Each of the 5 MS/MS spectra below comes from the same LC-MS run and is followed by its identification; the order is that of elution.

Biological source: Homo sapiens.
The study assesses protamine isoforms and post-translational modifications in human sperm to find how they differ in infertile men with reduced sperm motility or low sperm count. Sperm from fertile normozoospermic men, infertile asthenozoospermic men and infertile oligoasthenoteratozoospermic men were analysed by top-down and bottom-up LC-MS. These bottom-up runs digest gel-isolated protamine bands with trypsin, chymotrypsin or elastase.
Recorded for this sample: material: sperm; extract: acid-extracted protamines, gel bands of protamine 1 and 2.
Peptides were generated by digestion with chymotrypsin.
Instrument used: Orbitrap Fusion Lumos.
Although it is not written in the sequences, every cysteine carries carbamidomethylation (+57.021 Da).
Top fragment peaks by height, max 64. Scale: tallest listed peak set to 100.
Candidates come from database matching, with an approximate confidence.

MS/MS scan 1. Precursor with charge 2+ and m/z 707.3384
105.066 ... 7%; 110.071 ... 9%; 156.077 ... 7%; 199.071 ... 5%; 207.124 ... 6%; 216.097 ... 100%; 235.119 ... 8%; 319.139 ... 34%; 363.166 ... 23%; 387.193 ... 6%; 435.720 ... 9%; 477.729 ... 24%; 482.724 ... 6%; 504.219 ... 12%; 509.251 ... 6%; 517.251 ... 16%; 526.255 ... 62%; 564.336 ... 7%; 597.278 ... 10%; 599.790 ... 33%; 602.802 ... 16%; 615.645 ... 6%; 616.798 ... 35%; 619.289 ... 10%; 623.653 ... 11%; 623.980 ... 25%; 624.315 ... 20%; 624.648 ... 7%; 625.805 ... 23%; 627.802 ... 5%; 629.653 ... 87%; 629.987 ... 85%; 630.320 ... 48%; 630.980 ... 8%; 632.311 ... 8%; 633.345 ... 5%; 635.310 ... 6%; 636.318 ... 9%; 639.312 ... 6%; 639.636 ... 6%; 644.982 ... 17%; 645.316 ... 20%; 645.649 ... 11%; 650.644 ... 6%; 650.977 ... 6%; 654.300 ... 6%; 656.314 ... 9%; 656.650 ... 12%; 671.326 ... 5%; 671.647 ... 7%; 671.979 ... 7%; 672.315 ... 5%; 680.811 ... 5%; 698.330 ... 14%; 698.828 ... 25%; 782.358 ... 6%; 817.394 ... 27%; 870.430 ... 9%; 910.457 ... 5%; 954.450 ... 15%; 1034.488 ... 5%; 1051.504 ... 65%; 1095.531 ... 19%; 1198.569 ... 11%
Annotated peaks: 110.071 is imm(H), 199.071 is b2-NH3, 207.124 is PH-CO internal, 216.097 is b2, 235.119 is PH internal, 319.139 is y2, 363.166 is b3, 477.729 is y8^2, 504.219 is y4, 526.255 is y9^2, 597.278 is b5, 599.790 is y10^2, 616.798 is b11^2, 632.311 is y5, 654.300 is b6, 698.330 is prec-H2O^2, 698.828 is prec-NH3^2, 782.358 is b7, 817.394 is y7, 910.457 is b8, 954.450 is y8, 1051.504 is y9, 1095.531 is b10, 1198.569 is y10
Likeliest peptide: SQFPHGQKGQHY
P(correct): 99%

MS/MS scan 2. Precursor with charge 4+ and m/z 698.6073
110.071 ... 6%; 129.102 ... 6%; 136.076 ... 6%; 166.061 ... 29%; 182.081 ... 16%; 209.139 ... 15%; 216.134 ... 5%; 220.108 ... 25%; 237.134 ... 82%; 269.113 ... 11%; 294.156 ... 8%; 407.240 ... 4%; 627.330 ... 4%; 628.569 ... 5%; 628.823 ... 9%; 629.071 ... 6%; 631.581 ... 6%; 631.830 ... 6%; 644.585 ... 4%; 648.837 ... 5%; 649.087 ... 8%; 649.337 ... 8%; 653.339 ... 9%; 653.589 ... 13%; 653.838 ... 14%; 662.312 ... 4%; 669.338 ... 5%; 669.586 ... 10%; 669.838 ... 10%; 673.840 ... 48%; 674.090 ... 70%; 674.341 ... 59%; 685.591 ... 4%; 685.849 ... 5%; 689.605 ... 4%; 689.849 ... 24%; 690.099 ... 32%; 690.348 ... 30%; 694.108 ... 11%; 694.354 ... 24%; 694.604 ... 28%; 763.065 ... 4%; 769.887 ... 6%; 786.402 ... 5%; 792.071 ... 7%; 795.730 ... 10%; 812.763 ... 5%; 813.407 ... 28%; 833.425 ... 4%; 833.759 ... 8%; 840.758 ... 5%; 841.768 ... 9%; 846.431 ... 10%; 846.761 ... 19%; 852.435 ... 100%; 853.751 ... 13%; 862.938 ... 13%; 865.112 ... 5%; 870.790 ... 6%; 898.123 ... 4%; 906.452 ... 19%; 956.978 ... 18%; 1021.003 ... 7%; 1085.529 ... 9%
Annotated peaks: 110.071 is imm(H), 136.076 is imm(Y), 182.081 is y1, 209.139 is a2, 216.134 is SK internal, 237.134 is b2, 269.113 is y2, 294.156 is b3, 407.240 is b4, 627.330 is b12^2, 673.840 is y26^4, 674.090 is y26^4+i, 674.341 is y26^4+2i, 694.108 is prec-H2O^4, 694.354 is prec-NH3^4, 694.604 is prec-NH3^4+i, 769.887 is y15^2, 795.730 is y23^3, 812.763 is b24^3, 813.407 is y16^2, 833.425 is y24^3, 833.759 is y24^3+i, 841.768 is b25^3, 852.435 is y25^3, 862.938 is y17^2, 870.790 is b26^3, 898.123 is y26^3, 906.452 is y18^2, 956.978 is y19^2, 1021.003 is y20^2, 1085.529 is y21^2
Likeliest peptide: VHGLSKEQTSVSGAQKGRKQGGSQSSY
P(correct): 99%

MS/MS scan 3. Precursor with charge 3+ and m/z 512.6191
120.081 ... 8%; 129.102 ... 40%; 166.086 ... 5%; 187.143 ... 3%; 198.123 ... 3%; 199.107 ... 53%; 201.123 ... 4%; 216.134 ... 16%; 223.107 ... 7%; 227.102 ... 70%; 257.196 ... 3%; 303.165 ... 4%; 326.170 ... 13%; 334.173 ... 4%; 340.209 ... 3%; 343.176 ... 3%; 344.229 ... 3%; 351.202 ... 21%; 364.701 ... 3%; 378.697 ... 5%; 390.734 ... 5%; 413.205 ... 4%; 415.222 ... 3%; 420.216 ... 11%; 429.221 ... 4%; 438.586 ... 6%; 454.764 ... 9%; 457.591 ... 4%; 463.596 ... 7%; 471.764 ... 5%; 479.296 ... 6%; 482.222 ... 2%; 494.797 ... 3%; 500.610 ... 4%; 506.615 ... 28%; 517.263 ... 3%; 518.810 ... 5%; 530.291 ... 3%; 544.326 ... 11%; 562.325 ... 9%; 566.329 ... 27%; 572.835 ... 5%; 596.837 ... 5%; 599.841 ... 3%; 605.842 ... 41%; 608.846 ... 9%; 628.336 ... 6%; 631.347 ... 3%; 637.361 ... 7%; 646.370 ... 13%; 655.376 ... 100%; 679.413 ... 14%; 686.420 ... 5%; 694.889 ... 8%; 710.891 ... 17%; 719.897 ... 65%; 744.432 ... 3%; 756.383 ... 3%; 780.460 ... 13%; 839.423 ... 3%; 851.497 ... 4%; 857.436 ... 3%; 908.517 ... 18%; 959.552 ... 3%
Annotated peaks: 120.081 is imm(F), 166.086 is y1, 198.123 is SK-H2O internal, 199.107 is a2, 201.123 is IS internal, 216.134 is SK internal, 223.107 is y2, 227.102 is b2, 257.196 is KK internal, 303.165 is SSK internal, 326.170 is b3, 334.173 is y3-NH3, 340.209 is y6^2, 343.176 is b7^2, 344.229 is SKK internal, 351.202 is y3, 378.697 is b8^2, 390.734 is y7^2, 413.205 is b4, 420.216 is b9-H2O^2, 429.221 is b9^2, 454.764 is y9^2, 479.296 is y4, 482.222 is b5-H2O, 506.615 is prec-H2O^3, 518.810 is y10^2, 562.325 is y11^2, 566.329 is y5, 596.837 is y12-H2O^2, 605.842 is y12^2, 646.370 is y13-H2O^2, 655.376 is y13^2, 679.413 is y6, 710.891 is y14-H2O^2, 719.897 is y14^2, 756.383 is b8, 780.460 is y7, 839.423 is b9-H2O, 851.497 is y8, 857.436 is b9, 908.517 is y9
Likeliest peptide: PEVSSKGATISKKGF
P(correct): 99%

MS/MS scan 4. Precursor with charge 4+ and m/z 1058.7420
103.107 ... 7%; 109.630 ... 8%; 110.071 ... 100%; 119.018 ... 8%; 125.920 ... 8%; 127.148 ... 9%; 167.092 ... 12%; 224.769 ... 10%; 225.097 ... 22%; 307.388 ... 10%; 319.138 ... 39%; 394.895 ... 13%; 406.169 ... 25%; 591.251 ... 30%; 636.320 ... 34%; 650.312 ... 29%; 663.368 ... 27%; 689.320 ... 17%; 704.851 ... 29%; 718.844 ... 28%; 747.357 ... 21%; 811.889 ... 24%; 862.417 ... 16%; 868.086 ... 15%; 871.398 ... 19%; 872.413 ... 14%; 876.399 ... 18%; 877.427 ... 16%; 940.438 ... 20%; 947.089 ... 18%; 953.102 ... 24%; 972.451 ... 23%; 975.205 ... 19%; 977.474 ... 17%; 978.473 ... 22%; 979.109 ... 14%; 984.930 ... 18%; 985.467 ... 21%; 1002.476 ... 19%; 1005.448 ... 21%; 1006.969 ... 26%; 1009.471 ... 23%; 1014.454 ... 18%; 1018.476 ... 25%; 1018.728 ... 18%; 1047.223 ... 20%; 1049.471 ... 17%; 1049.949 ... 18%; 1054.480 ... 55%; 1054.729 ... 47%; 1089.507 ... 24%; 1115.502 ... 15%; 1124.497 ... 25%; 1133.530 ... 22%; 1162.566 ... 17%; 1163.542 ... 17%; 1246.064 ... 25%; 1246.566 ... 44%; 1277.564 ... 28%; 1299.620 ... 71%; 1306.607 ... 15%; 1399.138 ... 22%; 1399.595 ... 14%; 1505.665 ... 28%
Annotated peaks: 110.071 is imm(H), 225.097 is SH internal, 319.138 is y2, 406.169 is y3, 591.251 is y5, 650.312 is b11^2, 663.368 is b5, 718.844 is b12^2, 747.357 is b13^2, 871.398 is y14^2, 940.438 is b16^2, 977.474 is b8, 985.467 is y8, 1054.480 is prec-NH3^4, 1054.729 is prec-NH3^4+i, 1089.507 is b19^2, 1124.497 is b20-NH3^2, 1162.566 is b10, 1246.064 is b22^2, 1246.566 is b22^2+i, 1277.564 is y10, 1299.620 is b11, 1505.665 is y12
Likeliest peptide: RQQLHGQEQGHHGQEEQGLSPEHVEVYERTHGQSHY
P(correct): 90%

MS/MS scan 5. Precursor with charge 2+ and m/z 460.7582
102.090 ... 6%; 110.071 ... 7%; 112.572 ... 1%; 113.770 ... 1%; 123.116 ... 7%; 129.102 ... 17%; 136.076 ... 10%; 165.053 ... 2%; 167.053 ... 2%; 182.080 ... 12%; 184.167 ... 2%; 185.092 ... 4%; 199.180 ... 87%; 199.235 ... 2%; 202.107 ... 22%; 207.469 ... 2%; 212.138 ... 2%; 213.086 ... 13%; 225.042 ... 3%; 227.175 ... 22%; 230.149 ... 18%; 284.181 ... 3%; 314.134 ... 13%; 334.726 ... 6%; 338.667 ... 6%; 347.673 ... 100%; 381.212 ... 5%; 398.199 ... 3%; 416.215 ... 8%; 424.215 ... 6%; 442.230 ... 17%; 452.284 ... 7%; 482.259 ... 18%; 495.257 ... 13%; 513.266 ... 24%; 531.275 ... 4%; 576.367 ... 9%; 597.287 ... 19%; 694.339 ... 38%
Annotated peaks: 136.076 is imm(Y), 182.080 is y1, 185.092 is PD-CO internal, 199.180 is a2, 212.138 is TK-H2O internal, 213.086 is PD internal, 227.175 is b2, 230.149 is TK internal, 314.134 is PDT internal, 338.667 is y6-H2O^2, 347.673 is y6^2, 381.212 is y3, 416.215 is DTKA internal, 442.230 is PDTK internal, 482.259 is y4, 513.266 is PDTKA internal, 597.287 is y5, 694.339 is y6
Likeliest peptide: LLPDTKAY
P(correct): 95%